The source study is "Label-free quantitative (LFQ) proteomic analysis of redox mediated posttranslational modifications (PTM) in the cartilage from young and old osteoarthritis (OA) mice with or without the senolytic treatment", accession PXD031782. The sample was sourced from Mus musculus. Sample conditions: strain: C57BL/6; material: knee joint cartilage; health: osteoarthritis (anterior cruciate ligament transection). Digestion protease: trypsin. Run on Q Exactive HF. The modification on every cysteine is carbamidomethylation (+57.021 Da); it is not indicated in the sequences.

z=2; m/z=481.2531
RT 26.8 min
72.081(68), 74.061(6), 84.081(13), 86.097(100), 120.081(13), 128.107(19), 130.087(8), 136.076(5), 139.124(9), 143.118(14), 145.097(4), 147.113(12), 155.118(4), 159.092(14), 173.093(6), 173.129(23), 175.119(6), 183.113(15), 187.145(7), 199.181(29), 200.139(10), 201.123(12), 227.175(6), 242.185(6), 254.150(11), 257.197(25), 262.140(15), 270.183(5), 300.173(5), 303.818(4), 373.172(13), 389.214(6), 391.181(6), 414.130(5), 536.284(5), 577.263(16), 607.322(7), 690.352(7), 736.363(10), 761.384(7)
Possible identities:
* VTALWEDK: confident
Elemental formula: C44H68N10O14
Mass error: +0.0 ppm
Share of listed intensity explained: 65%
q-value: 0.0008
Protein match: DNA (cytosine-5)-methyltransferase 1 (Dnmt1, P13864)
Position in protein: 782-789
Order not fixed by the main ion series: V1-T2
Fragment matches: imm(L/I) = 86.10, imm(V) = 72.08, a2 = 173.13, y4 = 577.26, y2 = 262.14, b2-H2O = 183.11, imm(W) = 159.09, y3-H2O = 373.17, imm(K-NH3) = 84.08, y1 = 147.11, b2 = 201.12, b3-H2O = 254.15, y1-NH3 = 130.09, y6 = 761.38, y5 = 690.35, y3 = 391.18, imm(T) = 74.06, TA internal = 173.09, LW internal = 300.17, TA-CO internal = 145.10